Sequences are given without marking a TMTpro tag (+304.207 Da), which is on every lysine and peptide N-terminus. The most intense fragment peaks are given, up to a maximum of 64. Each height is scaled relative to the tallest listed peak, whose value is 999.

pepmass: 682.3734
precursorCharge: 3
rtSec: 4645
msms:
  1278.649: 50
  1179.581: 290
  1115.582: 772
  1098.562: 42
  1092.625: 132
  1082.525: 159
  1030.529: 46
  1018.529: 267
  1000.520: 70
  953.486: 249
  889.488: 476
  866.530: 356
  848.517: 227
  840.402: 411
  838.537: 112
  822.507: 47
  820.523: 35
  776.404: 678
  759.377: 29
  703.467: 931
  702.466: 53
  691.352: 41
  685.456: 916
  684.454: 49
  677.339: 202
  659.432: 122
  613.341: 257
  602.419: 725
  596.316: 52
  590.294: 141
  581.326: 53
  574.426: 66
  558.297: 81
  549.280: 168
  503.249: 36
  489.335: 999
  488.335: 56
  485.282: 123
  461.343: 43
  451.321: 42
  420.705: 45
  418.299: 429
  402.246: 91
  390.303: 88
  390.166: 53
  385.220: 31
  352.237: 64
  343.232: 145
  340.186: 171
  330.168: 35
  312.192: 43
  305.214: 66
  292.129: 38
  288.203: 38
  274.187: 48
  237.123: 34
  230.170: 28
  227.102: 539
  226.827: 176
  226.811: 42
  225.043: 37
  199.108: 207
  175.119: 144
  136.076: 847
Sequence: LAITYPEIYQM[+15.9949]QVR (secure, 99%)
Elemental formula: C87[13C]7H150N20[15N]2O26S
Mass error: -0.2 ppm
Intensity explained: 89%
Backbone bonds with an ion: 13 of 13
Precursor neutral mass: 2044.098 Da
Assigned peaks: imm. Y at 136.08 | y1 at 175.12 | PE-CO internal at 199.11 | PE internal at 227.10 | y2 at 274.19 | YQ internal at 292.13 | intact tag at 305.21 | PEI internal at 340.19 | y3-NH3 at 385.22 | YPE internal at 390.17 | a1 at 390.30 | y3 at 402.25 | b1 at 418.30 | y6²⁺ at 420.71 | a2 at 461.34 | y4-CH4SO at 485.28 | b2 at 489.34 | YPEI internal at 503.25 | y4 at 549.28 | y9-CH4SO²⁺ at 558.30 | a3 at 574.43 | y9²⁺ at 590.29 | b3 at 602.42 | y5-CH4SO at 613.34 | y5 at 677.34 | b4-H2O at 685.46 | b4 at 703.47 | y6-CH4SO at 776.40 | a5 at 838.54 | y6 at 840.40 | b5-H2O at 848.52 | b5 at 866.53 | y7-CH4SO at 889.49 | y7 at 953.49 | y8-CH4SO at 1018.53 | y8 at 1082.53 | b7 at 1092.63 | y9-CH4SO at 1115.58 | y9 at 1179.58 | y10-CH4SO at 1278.65

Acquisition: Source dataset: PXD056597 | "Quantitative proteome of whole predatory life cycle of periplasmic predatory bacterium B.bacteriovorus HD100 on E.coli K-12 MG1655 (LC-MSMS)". Sample: Bdellovibrio bacteriovorus HD100. Conditions of this sample: strain: HD100 and K-12 MG1655; material: cell pellet; genotype: wild type; medium: Ca/HEPES buffer. Peptides were produced with trypsin as the protease. Mass spectrometer used: Orbitrap Fusion Lumos.